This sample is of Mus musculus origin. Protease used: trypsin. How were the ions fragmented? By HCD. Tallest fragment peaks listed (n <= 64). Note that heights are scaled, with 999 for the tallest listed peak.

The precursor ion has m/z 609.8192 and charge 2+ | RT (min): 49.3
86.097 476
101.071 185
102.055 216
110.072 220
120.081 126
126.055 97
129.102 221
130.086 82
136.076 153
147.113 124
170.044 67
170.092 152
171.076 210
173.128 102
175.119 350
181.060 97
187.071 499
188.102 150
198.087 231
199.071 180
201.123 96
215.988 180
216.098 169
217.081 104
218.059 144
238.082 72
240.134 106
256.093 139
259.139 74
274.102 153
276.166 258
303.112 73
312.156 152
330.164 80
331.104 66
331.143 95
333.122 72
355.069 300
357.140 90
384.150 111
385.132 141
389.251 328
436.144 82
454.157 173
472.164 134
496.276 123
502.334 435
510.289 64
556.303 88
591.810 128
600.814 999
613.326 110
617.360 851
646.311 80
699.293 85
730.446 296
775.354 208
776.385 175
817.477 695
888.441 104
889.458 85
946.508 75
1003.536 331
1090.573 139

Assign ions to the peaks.
86.097 imm L/I, 101.071 a1, 102.055 imm E, 173.128 internal SI-CO, 175.119 y1, 187.071 internal GE, 188.102 a2, 198.087 b2-H2O, 199.071 b2-NH3, 201.123 internal SI, 216.098 b2, 217.081 internal ES, 256.093 b3-NH3, 259.139 y2-NH3, 274.102 internal SGE, 276.166 y2, 312.156 internal ESI-H2O, 330.164 internal ESI, 384.150 b4-H2O, 385.132 b4-NH3, 389.251 y3, 472.164 b5-NH3, 502.334 y4, 600.814 parent-H2O++, 617.360 y5, 699.293 b7-H2O, 730.446 y6, 817.477 y7, 1003.536 y9, 1090.573 y10

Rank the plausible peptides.
QSGESIDIITR (high)